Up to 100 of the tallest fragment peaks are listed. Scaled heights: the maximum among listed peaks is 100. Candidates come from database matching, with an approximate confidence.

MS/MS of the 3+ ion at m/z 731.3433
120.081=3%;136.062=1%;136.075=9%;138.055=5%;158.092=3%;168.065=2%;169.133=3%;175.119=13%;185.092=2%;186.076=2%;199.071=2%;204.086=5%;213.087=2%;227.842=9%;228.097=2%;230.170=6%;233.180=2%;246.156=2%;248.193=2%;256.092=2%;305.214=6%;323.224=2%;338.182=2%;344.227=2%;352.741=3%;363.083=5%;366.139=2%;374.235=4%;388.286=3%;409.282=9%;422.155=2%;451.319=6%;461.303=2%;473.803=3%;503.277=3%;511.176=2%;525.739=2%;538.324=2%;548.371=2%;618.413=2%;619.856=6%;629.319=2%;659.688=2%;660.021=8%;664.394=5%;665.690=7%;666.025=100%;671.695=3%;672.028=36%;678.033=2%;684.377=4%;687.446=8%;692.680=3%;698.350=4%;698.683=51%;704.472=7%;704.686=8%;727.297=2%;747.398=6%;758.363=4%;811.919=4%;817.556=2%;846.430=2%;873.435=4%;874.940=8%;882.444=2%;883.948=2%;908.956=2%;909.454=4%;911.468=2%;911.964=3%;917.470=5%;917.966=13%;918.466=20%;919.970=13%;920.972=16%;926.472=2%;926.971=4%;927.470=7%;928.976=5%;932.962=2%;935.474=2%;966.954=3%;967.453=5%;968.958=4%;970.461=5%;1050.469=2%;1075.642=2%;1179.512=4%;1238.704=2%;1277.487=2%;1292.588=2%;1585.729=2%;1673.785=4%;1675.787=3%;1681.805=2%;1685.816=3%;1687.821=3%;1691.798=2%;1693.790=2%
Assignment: (tmtpro)-S(ph)EGS(ph)EYEEIPK(tmtpro)R
Probability: 50%
Also possible: (tmtpro)-S(ph)EGS(ph)EYEELPK(tmtpro)R - 50%
The sequence fits with Ile and with Leu.
Neutral mass: 2191.008 Da
Peak identities for the leading candidate: 175.119 = y1 +R, 704.472 = y3 +PK(tmtpro), 352.741 = y3^2, 817.556 = y4 +I, 409.282 = y4^2, 473.803 = y5^2 +E, 1075.642 = y6 +E, 538.324 = y6^2, 1238.704 = y7 +Y, 619.856 = y7^2, 684.377 = y8^2 +E, 158.092 = y1-NH3, 687.446 = y3-NH3, 344.227 = y3-NH3^2, 747.398 = y10-H3PO4^2, 811.919 = y11-H3PO4^2, 503.277 = b2-H3PO4, 727.297 = b4-H3PO4, 1277.487 = b8-H3PO4, 698.683 = parent-H3PO4^3, 422.155 = int. EYE, 136.075 = imm Y, 305.214 = whole tag

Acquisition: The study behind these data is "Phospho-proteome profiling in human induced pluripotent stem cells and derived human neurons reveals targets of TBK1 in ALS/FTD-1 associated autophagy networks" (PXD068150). The sample was prepared from Homo sapiens. Recorded for this sample: method: TMTpro 18-plex, Orbitrap HCD MS2. Proteolytic enzyme: trypsin. How were the ions fragmented? By HCD.